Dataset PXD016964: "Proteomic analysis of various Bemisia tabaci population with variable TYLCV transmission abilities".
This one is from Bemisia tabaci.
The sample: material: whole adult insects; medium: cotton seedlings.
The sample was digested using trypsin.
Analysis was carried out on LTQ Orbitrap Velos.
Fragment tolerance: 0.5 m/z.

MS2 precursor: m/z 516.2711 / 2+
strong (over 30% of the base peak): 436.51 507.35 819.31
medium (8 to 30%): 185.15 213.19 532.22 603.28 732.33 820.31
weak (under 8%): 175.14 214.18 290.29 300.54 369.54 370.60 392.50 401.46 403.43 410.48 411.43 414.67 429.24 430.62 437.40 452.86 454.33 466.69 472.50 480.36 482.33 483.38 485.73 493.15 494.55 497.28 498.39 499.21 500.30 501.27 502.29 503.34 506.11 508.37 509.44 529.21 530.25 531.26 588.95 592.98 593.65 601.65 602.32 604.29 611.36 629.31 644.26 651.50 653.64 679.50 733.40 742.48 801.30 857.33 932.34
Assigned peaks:
175.14	y1
290.29	y2
532.22	y4
603.28	y5
732.33	y6
819.31	y7
213.19	b2
429.24	b4
500.30	b5
629.31	b6
742.48	b7
482.33	b5-H2O
611.36	b6-H2O
185.15	a2
507.35	parent-H2O++
604.29	y5 iso1
733.40	y6 iso1
820.31	y7 iso1
Call: VLSEAEIDR
How sure: 0.99
Modified residues: none
Molecular formula: C43H74N12O17
Calculated monoisotopic mass: 1030.5295 Da
Precursor mass error: -1.8 ppm
Precursor neutral mass: 1030.528 Da
Stretches of unproven order: V1-L2